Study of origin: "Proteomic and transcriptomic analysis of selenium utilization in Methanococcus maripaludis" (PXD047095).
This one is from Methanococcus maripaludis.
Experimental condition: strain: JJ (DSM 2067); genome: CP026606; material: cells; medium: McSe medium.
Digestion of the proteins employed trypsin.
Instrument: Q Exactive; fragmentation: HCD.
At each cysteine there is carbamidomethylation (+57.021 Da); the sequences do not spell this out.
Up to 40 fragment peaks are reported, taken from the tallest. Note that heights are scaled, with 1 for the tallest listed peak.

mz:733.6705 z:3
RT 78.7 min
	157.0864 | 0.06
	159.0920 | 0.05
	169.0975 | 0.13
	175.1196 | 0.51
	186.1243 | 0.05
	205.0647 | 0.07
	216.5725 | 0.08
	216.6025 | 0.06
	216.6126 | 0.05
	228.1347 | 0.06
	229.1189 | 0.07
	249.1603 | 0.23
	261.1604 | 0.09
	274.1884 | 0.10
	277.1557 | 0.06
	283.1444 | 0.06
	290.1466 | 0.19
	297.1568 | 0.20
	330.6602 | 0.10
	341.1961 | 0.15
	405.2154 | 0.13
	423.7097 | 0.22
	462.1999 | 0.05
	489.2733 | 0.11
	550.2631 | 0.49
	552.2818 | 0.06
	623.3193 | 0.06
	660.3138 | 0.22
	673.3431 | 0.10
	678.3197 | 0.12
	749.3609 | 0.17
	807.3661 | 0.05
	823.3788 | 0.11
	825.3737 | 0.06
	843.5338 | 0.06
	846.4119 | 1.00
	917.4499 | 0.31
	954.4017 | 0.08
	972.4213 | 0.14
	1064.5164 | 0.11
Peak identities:
- int(AP), 169.0975
- y1+, 175.1196
- a2+, 249.1603
- b2+, 277.1557
- y2+, 290.1466
- int(PAQ), 297.1568
- y5-H2O++, 330.6602
- b3+, 405.2154
- y7++, 423.7097
- int(QFAD), 462.1999
- y4+, 550.2631
- b4+, 552.2818
- b5+, 623.3193
- y5-H2O+, 660.3138
- y5+, 678.3197
- y6+, 749.3609
- b7-H2O+, 807.3661
- b7+, 825.3737
- y7+, 846.4119
- y8+, 917.4499
- b8-H2O+, 954.4017
- b8+, 972.4213
- y9+, 1064.5164
Interpretation: YIQFADSM[+15.9949]YFAPAQPYDR
Reliability: 0.99
Not ruled out: none in contention
Mods: oxidation on M8 | Precursor mass error: +5.4 ppm | Bond coverage: 14 of 17 | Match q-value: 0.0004 | Order taken from the database: Y1-I2, D6-S7, P15-Y16